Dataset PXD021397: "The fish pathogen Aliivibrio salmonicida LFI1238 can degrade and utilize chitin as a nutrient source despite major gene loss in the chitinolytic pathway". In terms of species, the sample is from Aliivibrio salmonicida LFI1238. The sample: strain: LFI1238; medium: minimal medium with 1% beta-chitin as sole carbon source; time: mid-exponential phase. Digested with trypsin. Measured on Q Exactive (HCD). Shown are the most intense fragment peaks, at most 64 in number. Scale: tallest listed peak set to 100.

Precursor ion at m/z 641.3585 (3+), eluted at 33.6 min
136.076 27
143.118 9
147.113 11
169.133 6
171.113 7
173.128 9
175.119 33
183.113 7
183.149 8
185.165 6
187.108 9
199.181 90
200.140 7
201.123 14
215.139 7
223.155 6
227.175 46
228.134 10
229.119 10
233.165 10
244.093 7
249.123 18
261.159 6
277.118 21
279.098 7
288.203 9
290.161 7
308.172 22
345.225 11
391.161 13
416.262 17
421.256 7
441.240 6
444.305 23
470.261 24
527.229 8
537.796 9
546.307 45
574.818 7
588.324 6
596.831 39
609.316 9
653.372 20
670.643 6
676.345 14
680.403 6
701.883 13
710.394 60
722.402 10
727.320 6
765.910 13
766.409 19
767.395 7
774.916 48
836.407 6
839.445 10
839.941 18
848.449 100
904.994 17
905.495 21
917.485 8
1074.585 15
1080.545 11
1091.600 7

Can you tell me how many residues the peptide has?
A total of 16 residues.

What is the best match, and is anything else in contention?
ILFENLTPLHANDRLR [confident]

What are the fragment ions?
848.45: y14²⁺ | 199.18: a2 | 710.39: y12²⁺ | 774.92: y13²⁺ | 227.18: b2 | 546.31: y9²⁺ | 596.83: y10²⁺ | 175.12: y1 | 444.31: y3 | 905.50: y15²⁺ isotope | 277.12: internal FE | 653.37: y11²⁺ | 766.41: y13-NH3²⁺ | 249.12: internal FE-CO | 839.94: y14-NH3²⁺ | 904.99: y15²⁺ | 1074.59: y9-NH3 | 701.88: y12-NH3²⁺ | 391.16: internal FEN | 765.91: y13-H2O²⁺ | 233.17: internal LF-CO | 228.13: internal NL | 839.45: y14-H2O²⁺ | 288.20: y2 | 537.80: y9-NH3²⁺ | 244.09: internal EN | 200.14: internal NL-CO | 1091.60: y9 | 215.14: internal LT | 441.24: y7²⁺ | 261.16: internal LF

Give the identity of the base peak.
The m/z 848.449 peak is y14²⁺, meaning the last 14 residues (FENLTPLHANDRLR), charge 2+.

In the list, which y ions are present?
y1, y2, y3, y7, y9, y10, y11, y12, y13, y14 and y15.